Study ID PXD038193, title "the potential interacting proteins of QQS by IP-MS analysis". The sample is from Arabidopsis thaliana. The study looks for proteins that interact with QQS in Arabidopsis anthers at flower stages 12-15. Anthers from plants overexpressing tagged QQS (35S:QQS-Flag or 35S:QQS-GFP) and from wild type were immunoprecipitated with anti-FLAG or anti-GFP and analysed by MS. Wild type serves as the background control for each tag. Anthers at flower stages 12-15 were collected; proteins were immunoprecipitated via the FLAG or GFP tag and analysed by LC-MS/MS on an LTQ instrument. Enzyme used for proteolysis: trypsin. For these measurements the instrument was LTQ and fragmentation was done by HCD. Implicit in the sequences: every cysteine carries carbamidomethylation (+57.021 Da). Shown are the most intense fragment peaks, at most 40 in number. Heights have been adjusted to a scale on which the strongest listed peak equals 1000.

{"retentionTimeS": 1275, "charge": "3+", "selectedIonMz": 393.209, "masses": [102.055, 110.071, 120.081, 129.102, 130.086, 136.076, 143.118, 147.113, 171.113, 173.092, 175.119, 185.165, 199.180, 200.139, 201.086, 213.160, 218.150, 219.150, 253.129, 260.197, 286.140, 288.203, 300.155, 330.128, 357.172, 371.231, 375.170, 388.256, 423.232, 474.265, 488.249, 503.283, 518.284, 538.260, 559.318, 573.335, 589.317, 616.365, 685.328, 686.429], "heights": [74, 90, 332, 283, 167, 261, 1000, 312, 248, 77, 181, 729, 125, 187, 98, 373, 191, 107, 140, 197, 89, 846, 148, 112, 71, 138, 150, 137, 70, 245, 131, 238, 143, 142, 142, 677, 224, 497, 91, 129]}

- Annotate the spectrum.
  102.055 is immonium E; 129.102 is y1-H2O; 130.086 is y1-NH3; 147.113 is y1; 260.197 is y2; 371.231 is y3-H2O; 375.170 is b3; 488.249 is b4; 518.284 is y4; 589.317 is y5

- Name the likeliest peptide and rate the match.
  #1 KMDLTAEELK (confident, 99%)

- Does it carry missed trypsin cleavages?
  Count: 1. Location: after K1.

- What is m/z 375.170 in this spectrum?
  m/z 375.170 is b3: the first 3 residues (KMD), charge 1+.

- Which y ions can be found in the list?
  y1, y2, y4 and y5.

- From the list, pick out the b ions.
  b3 and b4.